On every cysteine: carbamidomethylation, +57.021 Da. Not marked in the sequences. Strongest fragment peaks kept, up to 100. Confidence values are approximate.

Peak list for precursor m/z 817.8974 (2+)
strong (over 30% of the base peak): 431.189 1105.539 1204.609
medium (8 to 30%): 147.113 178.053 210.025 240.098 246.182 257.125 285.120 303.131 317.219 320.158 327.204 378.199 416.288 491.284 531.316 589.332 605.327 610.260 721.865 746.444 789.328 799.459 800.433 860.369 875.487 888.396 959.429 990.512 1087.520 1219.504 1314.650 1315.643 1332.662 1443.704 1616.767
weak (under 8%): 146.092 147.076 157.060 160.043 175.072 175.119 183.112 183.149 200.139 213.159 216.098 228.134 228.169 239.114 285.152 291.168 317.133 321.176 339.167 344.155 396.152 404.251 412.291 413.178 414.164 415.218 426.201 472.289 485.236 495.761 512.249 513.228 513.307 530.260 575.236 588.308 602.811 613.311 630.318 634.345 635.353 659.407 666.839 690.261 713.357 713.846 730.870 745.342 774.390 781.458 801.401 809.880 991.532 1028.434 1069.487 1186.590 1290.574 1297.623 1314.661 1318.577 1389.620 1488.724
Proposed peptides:
1. SSQQVDDESKDVAVK 99%
Modifications: none | Molecular formula: C66H111N19O29 | Monoisotopic mass: 1633.7795 Da | Mass error: +0.5 ppm | Intensity explained: 61% | Bond coverage: 14 of 14 | Species: Mus musculus | Precursor neutral mass: 1633.780 Da
What each peak is: 147.076 [a2+], 147.113 [y1+], 157.060 [b2-H2O+], 175.072 [b2+], 200.139 [QV-CO internal], 216.098 [SQ internal], 228.134 [QV internal], 246.182 [y2+], 257.125 [QQ internal], 285.120 [b3-H2O+], 303.131 [b3+], 317.219 [y3+], 344.155 [SQQ internal], 413.178 [b4-H2O+], 414.164 [b4-NH3+], 416.288 [y4+], 431.189 [b4+], 495.761 [y9++], 512.249 [b5-H2O+], 513.228 [b5-NH3+], 513.307 [y5-H2O+], 530.260 [b5+], 531.316 [y5+], 602.811 [y11++], 610.260 [b11++], 659.407 [y6+], 666.839 [y12++], 721.865 [y13-H2O++], 730.870 [y13++], 746.444 [y7+], 774.390 [y14++], 875.487 [y8+], 990.512 [y9+], 1087.520 [y10-H2O+], 1105.539 [y10+], 1186.590 [y11-H2O+], 1204.609 [y11+], 1219.504 [b11+], 1314.650 [y12-H2O+], 1315.643 [y12-NH3+], 1318.577 [b12+], 1332.662 [y12+], 1389.620 [b13+], 1443.704 [y13-NH3+]

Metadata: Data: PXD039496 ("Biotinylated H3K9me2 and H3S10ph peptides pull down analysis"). Material from Mus musculus was analysed. Recorded for this sample: strain: EGFP-SSC cell line; material: spermatogonial stem cell lysate; treatment: H3K9me2 peptide bait; time: 48 h differentiation co-culture; extract: biotin-streptavidin peptide pull-down, on-bead digest. Protein cleavage by trypsin. What were the spectra measured on? Orbitrap Fusion Lumos. Processing: isotope clusters collapsed and converted to charge 1; other peaks left as measured.